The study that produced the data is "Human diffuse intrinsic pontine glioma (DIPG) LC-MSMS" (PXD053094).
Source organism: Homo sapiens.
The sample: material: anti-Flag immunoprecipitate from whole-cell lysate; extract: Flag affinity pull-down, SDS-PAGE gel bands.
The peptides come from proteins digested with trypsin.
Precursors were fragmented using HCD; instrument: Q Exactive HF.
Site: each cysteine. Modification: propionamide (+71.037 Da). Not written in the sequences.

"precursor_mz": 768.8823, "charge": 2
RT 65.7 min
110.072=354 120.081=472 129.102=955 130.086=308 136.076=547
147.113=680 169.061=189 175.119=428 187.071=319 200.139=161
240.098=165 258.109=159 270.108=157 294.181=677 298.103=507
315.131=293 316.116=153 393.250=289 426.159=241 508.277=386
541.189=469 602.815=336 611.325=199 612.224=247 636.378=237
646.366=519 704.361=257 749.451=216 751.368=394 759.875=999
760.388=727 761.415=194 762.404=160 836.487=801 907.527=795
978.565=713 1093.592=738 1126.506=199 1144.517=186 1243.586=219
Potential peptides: {"EGEQDAASLKDVFK": 0.99}
PTMs: none
Formula: C66H105N17O25
Precursor error: +2.1 ppm
Intensity explained: 77%
Protein match: Zinc finger CCCH domain-containing protein 4 (ZC3H4, Q9UPT8)
Location: 1279-1292
Organism: Homo sapiens
Stretches of unproven order: none
Peak assignments:
110.072=354 [unknown] 120.081=472 [immonium F] 129.102=955 [y1-H2O] 130.086=308 [y1-NH3] 136.076=547 [unknown]
147.113=680 [y1] 169.061=189 [b2-H2O] 175.119=428 [unknown] 187.071=319 [b2] 200.139=161 [unknown]
240.098=165 [internal-EQ-H2O] 258.109=159 [internal-EQ] 270.108=157 [unknown] 294.181=677 [y2] 298.103=507 [b3-H2O]
315.131=293 [internal-GEQ] 316.116=153 [b3] 393.250=289 [y3] 426.159=241 [b4-H2O] 508.277=386 [y4]
541.189=469 [b5-H2O] 602.815=336 [y11-NH3 2+] 611.325=199 [y11 2+] 612.224=247 [b6-H2O] 636.378=237 [y5]
646.366=519 [unknown] 704.361=257 [y13 2+] 749.451=216 [y6] 751.368=394 [unknown] 759.875=999 [parent-H2O 2+]
760.388=727 [unknown] 761.415=194 [unknown] 762.404=160 [unknown] 836.487=801 [y7] 907.527=795 [y8]
978.565=713 [y9] 1093.592=738 [y10] 1126.506=199 [b11-H2O] 1144.517=186 [b11] 1243.586=219 [b12]